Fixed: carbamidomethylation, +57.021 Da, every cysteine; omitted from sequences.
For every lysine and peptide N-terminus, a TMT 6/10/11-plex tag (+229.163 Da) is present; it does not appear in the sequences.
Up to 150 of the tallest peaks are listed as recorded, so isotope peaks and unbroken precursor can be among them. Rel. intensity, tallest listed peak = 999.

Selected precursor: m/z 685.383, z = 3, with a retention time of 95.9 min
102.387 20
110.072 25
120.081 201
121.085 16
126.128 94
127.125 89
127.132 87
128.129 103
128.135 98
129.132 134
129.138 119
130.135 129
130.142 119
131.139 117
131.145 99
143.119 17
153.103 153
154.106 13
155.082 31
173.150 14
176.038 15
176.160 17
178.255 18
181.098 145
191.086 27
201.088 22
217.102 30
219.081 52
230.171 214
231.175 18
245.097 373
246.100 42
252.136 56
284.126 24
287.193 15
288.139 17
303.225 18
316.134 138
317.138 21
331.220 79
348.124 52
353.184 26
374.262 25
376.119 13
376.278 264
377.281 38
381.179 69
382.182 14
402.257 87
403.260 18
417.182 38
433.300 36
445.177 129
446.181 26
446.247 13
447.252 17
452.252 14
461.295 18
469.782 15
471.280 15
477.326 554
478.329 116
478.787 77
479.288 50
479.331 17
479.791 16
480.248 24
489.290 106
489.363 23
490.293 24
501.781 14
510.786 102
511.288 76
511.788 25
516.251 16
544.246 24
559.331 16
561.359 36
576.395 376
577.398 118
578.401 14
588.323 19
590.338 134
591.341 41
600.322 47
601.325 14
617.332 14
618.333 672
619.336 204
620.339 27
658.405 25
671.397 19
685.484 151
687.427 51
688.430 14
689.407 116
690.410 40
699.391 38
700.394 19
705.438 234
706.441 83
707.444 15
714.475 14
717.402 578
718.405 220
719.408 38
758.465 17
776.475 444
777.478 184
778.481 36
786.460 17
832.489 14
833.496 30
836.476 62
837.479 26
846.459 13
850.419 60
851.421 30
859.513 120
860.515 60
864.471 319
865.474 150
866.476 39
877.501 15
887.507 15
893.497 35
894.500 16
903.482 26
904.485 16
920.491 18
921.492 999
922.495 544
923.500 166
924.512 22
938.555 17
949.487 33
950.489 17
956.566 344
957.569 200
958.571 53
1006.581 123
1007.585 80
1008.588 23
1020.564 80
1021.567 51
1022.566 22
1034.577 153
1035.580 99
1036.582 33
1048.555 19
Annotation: Imm-F (120.081); Imm-F 13C (121.085); reporter (126.128); reporter (127.125); reporter (127.132); reporter (128.129); reporter (128.135); reporter (129.132); reporter (129.138); reporter (130.135); reporter (130.142); reporter (131.139); reporter (131.145); int(M(ox)A-CO) (191.086); int(AE) (201.088); int(PM(ox)-CO) (217.102); int(M(ox)A) (219.081); intact tag (230.171); intact tag 13C (231.175); int(PM(ox)) (245.097); int(PM(ox)) 13C (246.100); a1 (303.225); int(PM(ox)A) (316.134); int(PM(ox)A) 13C (317.138); b1 (331.220); int(M(ox)AE) (348.124); a2 (374.262); y1 (376.278); y1 13C (377.281); b2 (402.257); b2 13C (403.260); int(PM(ox)AE) (445.177); int(PM(ox)AE) 13C (446.181); a3 (461.295); b3-H2O (471.280); y2 (477.326); y2 13C (478.329); y7-CH4SO(2+) (478.787); y7-CH4SO(2+) 13C (479.288); y2 13C2 (479.331); y7-CH4SO(2+) 13C2 (479.791); b3 (489.290); b3 13C (490.293); y7-H2O(2+) (501.781); y7(2+) (510.786); y7(2+) 13C (511.288); y7(2+) 13C2 (511.788); int(PM(ox)AEV) (544.246); y3 (576.395); y3 13C (577.398); y3 13C2 (578.401); a4 (590.338); a4 13C (591.341); b4-H2O (600.322); b4-H2O 13C (601.325); b4 (618.333); b4 13C (619.336); b4 13C2 (620.339); y4-H2O (687.427); y4-H2O 13C (688.430); a5 (689.407); a5 13C (690.410); b5-H2O (699.391); b5-H2O 13C (700.394); y4 (705.438); y4 13C (706.441); y4 13C2 (707.444); b5 (717.402); b5 13C (718.405); b5 13C2 (719.408); y5-H2O (758.465); y5 (776.475); y5 13C (777.478); y5 13C2 (778.481); a6 (836.476); a6 13C (837.479); b6-H2O (846.459); y6-CH4SO (859.513); y6-CH4SO 13C (860.515); b6 (864.471); b6 13C (865.474); b6 13C2 (866.476); a7 (893.497); a7 13C (894.500); b7-H2O (903.482); b7-H2O 13C (904.485); b7 (921.492); b7 13C (922.495); b7 13C2 (923.500); y7-CH4SO (956.566); y7-CH4SO 13C (957.569); y7-CH4SO 13C2 (958.571); a8 (1006.581); a8 13C (1007.585); a8 13C2 (1008.588); y7 (1020.564); y7 13C (1021.567); y7 13C2 (1022.566); b8 (1034.577); b8 13C (1035.580); b8 13C2 (1036.582)
Possible sequences:
* TASEVFGIPM(ox)AEVTK (prob. 99%)
Bond coverage: 13 of 14; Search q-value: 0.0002; Protein's organism: Desulfitobacterium hafniense; Order not fixed by the main ion series: P9-M10

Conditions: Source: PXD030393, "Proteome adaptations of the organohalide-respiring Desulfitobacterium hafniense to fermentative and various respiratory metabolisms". The sample derives from Desulfitobacterium hafniense DCB-2. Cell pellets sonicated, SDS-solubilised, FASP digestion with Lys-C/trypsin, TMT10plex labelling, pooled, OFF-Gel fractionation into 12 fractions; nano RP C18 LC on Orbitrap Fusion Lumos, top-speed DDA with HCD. The sample: strain: DCB-2; material: cells; extract: OFF-Gel peptide fraction; fraction: 02. Protease for the digest: trypsin. Fragmentation: HCD; instrument: Orbitrap Fusion Lumos.